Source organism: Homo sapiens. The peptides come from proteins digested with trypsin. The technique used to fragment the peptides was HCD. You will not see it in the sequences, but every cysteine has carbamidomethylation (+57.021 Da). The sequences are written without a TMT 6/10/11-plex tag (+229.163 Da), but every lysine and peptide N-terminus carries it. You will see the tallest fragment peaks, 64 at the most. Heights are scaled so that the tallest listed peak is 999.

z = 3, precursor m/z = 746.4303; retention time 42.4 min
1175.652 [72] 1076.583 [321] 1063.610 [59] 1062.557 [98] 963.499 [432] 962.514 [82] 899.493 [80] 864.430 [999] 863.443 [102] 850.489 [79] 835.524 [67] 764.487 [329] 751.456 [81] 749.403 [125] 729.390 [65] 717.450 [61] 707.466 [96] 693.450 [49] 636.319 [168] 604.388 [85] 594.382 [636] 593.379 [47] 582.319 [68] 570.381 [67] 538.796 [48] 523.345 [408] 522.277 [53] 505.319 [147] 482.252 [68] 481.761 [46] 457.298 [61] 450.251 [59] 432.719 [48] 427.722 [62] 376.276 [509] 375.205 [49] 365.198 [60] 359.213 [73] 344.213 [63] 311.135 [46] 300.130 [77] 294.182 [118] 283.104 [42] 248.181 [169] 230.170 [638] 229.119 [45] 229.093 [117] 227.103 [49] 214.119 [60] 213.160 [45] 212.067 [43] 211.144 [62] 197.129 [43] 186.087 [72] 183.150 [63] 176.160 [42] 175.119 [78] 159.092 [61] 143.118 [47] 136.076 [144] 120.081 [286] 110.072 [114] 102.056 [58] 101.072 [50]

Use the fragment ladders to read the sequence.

Precursor (3+) at m/z 746.4303: neutral mass 2236.269 Da.

y ions in order from the C-terminus, measured from water plus a proton (19.018):
y1 376.276: +357.258 = K(+229.16)
y2 523.345: +147.069 = F
y3 594.382: +71.037 = A
y4 693.450: +99.068 = V
y5 764.487: +71.037 = A
y6 835.524: +71.037 = A
y8 1063.610: +228.086 = possibly M + P, or N + N (order not shown)
Last y -> MH+ (whole peptide): 1173.67 = an open gap

b series | from N-terminus | start H+ (1.007):
b1 359.213: +358.206 = E with the terminal +229.16
b2 522.277: +163.064 = Y
b(n) 636.319: +114.042 = maybe N, or G + G
b(n) 749.403: +113.084 = L/I
b(n) 863.443: +114.040 = N
b(n) 962.514: +99.071 = V

Given the precursor mass, the b ion at 962.514 and the y ion at 1063.610 break bonds that are 212.16 apart: possibly L/I + V (order not shown)

Reading, N- to C-terminus: EY[114.042]LNV[212.16][228.086]AAVAFK (unresolved stretches are given as masses). L stands for leucine or isoleucine, which have the same mass.

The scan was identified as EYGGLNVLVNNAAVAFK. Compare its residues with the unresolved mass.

Gap 114.042 -> GG (114.043)
Gap 212.16 -> LV (212.152)
Gap 228.086 -> NN (228.086)
Total: 2236.262 Da calculated, 2236.269 Da from the precursor.

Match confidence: secure, 99%
Peak assignments: Imm-E at 102.056; Imm-F at 120.081; Imm-Y at 136.076; intact tag at 230.170; int NNA at 300.130; b1 at 359.213; y1 at 376.276; b2 at 522.277; y2 at 523.345; y3 at 594.382; b4 at 636.319; y4 at 693.450; b5 at 749.403; y5 at 764.487; y6 at 835.524; b6 at 863.443; b7 at 962.514; y8 at 1063.610